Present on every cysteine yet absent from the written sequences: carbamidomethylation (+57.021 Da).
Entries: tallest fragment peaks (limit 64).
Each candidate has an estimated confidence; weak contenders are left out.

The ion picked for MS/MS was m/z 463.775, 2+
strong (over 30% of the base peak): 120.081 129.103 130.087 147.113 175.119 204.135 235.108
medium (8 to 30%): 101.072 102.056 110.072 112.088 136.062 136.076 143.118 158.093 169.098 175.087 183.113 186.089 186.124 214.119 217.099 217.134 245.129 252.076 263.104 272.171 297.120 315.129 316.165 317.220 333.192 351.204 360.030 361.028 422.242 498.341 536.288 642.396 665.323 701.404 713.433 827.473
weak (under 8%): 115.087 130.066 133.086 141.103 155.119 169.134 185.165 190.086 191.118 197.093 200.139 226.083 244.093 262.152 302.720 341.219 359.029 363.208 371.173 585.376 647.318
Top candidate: VNAGSPLLR [very high, 99%]
Mods: none
Monoisotopic mass: 925.5345 Da
Intensity explained: 17%
Neutral mass: 925.535 Da
Identified fragments: 112.09 (Imm-R-NH3), 158.09 (y1-NH3), 175.12 (y1), 186.12 (a2), 197.09 (b2-NH3), 214.12 (b2), 498.34 (y4), 585.38 (y5), 642.40 (y6), 713.43 (y7), 827.47 (y8)

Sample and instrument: Source organism: Neurospora crassa. Proteins were proteolysed with trypsin. The data come from Q Exactive.